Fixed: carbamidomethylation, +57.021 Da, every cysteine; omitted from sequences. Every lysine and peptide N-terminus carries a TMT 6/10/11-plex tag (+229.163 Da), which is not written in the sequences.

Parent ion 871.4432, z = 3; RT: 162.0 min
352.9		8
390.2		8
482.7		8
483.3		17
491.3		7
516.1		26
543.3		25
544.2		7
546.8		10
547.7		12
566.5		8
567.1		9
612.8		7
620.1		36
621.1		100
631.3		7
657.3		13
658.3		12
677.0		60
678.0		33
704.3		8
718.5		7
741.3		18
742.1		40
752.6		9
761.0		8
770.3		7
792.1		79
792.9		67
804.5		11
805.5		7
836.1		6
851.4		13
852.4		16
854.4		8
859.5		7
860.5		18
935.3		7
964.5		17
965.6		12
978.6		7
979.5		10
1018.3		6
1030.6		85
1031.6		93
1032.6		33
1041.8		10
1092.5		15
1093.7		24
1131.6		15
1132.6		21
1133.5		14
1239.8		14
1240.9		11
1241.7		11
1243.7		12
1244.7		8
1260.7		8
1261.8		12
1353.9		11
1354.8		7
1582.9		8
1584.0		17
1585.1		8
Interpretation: SCNLFLQFIETPEFNPEAAR (0.99)
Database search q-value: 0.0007 | Protein match: Flagellar associated protein (PAPYR_856, A0ABQ8USZ6) | Organism: Paratrimastix pyriformis | Order not shown by the fragments: S1-L4, F8-I9, P12-E13, P16-R20
Peak annotations:
- y5, 543.3
- y6, 657.3
- y7, 804.5
- y9, 1030.6
- y10, 1131.6
- y10 2+, 566.5
- y11, 1260.7
- y13 2+, 761.0
- b4, 704.3
- b4 2+, 352.9
- b5, 851.4
- b6, 964.5
- b7, 1092.5
- b7 2+, 546.8
- b9 2+, 677.0
- b10 2+, 741.3
- b11, 1582.9
- b11 2+, 792.1
- b14 2+, 978.6
- y5 13C, 544.2
- y7 13C, 805.5
- b6 13C, 965.6

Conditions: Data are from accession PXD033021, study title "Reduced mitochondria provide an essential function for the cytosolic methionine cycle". Species: Paratrimastix pyriformis. Experimental condition: material: cells; tmt channels: differential centrifugation subcellular fractions (LOPIT). The digestion used trypsin. Data were collected with CID fragmentation on Orbitrap Fusion. Low-resolution MS/MS; allow 0.5 m/z on fragment masses.